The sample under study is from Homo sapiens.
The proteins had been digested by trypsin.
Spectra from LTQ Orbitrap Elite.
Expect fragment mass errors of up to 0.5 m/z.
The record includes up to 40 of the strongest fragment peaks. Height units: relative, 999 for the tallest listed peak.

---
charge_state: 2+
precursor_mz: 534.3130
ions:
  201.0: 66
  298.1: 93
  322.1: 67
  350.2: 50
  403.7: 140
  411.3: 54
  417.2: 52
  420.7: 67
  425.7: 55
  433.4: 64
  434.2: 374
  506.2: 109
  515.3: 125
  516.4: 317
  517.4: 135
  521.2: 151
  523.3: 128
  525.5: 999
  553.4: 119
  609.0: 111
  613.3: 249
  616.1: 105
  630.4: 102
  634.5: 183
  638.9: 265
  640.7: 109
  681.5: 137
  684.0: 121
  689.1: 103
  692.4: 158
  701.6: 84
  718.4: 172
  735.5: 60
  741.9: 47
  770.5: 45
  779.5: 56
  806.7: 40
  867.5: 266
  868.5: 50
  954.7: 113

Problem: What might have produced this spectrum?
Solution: ISWQAAIFK[+4.0251]
Estimated probability: 99%

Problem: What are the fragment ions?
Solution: 298.1 is y2; 411.3 is y3; 553.4 is y5; 681.5 is y6; 867.5 is y7; 434.2 is y7^2; 954.7 is y8; 515.3 is b4; 770.5 is b7; 525.5 is prec-H2O^2; 868.5 is y7 isotope